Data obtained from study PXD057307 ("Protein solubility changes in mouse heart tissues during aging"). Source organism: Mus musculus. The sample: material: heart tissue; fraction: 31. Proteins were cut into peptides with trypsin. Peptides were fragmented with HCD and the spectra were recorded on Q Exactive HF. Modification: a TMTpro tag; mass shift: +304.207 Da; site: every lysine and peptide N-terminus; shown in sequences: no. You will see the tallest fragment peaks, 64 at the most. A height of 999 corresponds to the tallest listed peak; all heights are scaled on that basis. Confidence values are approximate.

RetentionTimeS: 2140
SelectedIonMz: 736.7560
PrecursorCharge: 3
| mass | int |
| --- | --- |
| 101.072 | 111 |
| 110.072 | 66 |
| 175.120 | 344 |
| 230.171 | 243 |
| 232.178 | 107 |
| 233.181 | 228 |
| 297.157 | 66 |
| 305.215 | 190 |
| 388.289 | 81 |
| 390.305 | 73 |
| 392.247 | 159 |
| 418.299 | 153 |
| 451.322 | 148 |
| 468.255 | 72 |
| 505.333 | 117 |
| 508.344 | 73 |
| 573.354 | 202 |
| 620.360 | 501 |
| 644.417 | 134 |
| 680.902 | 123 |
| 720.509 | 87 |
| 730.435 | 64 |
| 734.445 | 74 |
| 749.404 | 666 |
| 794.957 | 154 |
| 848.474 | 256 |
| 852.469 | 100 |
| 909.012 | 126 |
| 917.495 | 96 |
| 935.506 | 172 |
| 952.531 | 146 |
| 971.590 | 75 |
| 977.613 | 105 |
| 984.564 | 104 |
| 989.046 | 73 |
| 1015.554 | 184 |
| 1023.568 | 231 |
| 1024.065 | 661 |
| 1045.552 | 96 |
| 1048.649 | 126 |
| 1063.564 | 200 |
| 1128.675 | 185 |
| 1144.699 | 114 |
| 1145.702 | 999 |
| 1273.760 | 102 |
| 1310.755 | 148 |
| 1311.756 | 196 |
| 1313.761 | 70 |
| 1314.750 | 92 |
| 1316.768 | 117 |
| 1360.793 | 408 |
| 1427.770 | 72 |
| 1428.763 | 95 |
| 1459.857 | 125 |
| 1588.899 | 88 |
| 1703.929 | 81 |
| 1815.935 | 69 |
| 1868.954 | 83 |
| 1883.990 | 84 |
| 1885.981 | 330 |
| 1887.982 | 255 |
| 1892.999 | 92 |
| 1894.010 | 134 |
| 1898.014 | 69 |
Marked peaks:
ion	m/z
Q immonium	101.072
y1	175.120
internal QPA	297.157
cleaved tag	305.215
b1	392.247
b2	505.333
y7²⁺	573.354
b3	620.360
y9²⁺	680.902
y3	720.509
y10²⁺	730.435
b4	749.404
y11²⁺	794.957
b5	848.474
y12²⁺	852.469
y13²⁺	909.012
b6-H2O	917.495
b6	935.506
internal PAQELK	971.590
y5	977.613
b7-H2O	1045.552
y6	1048.649
b7	1063.564
y7-NH3	1128.675
y7	1145.702
y8	1273.760
y9	1360.793
y10	1459.857
y11	1588.899
y12	1703.929
Proposed peptide: SLDEVSQPAQELKR
Probability correct: 0.99
Chemical formula: C83[13C]14H164N22[15N]4O31
Mass error: +2.5 ppm
Explained intensity: 56%
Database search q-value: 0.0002
From protein: Collagen alpha-3(VI) chain (Col6a3, E9PWQ3)
Protein positions: 560-573
Measured neutral mass: 2207.246 Da